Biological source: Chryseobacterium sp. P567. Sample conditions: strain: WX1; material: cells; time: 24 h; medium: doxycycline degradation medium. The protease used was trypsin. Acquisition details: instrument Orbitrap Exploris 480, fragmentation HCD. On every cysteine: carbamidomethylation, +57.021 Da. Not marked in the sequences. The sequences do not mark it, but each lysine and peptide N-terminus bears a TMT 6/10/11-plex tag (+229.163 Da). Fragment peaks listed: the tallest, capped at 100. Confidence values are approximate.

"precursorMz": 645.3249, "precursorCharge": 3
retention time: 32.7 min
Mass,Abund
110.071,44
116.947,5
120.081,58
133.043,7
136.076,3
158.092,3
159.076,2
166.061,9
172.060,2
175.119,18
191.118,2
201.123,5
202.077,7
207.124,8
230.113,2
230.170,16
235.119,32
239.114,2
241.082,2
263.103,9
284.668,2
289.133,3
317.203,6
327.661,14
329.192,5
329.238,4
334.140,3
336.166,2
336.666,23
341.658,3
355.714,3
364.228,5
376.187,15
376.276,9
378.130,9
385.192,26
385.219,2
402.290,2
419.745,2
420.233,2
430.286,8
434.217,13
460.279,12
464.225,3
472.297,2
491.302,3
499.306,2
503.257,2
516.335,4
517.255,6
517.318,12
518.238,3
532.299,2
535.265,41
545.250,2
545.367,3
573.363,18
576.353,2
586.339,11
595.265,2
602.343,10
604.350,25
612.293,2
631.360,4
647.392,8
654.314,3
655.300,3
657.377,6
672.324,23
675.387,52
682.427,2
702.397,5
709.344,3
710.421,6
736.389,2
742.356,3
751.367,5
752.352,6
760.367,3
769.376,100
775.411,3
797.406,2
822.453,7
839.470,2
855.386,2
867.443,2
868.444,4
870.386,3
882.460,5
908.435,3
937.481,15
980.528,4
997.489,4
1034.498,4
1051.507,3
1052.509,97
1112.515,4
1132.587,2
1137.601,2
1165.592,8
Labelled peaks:
ion	m/z
y(1)	175.119
y(4)	434.217
y(5)	535.265
y(6)	672.324
y(6)++	336.666
y(7)	769.376
y(7)++	385.192
y(8)	882.460
y(9)	997.489
y(10)	1112.515
b(1)	317.203
b(2)	430.286
b(3)	517.318
b(4)	604.350
b(5)	675.387
b(6)	822.453
b(7)	937.481
b(8)	1052.509
b(9)	1165.592
y(1)-NH3	158.092
y(2)-NH3	289.133
y(5)-H2O	517.255
y(5)-NH3	518.238
y(6)-H2O	654.314
y(6)-NH3	655.300
y(6)-H2O++	327.661
y(7)-H2O	751.367
y(7)-NH3	752.352
y(7)-H2O++	376.187
b(3)-H2O	499.306
b(4)-H2O	586.339
b(5)-H2O	657.377
b(8)-H2O	1034.498
a(2)	402.290
a(4)	576.353
a(5)	647.392
a(9)	1137.601
int(SA)	159.076
int(LS)	201.123
int(PH-CO)	207.124
int(TGA)	230.113
int(PH)	235.119
int(HT)	239.114
int(FD)	263.103
int(AFD)	334.140
int(PHT)	336.166
int(FDD)	378.130
int(PHTGA)	464.225
int(PHTGAM)	595.265
H immonium	110.071
F immonium	120.081
intact tag	230.170
Best match: SLSSAFDDIPHTGAMR 0.99
Elemental formula: C80[13C]4H133N22[15N]O27S; Precursor mass error: -2.0 ppm; Source protein: Carboxypeptidase Q (EG352_01590, A0AAD0YX97); Measured neutral mass: 1932.953 Da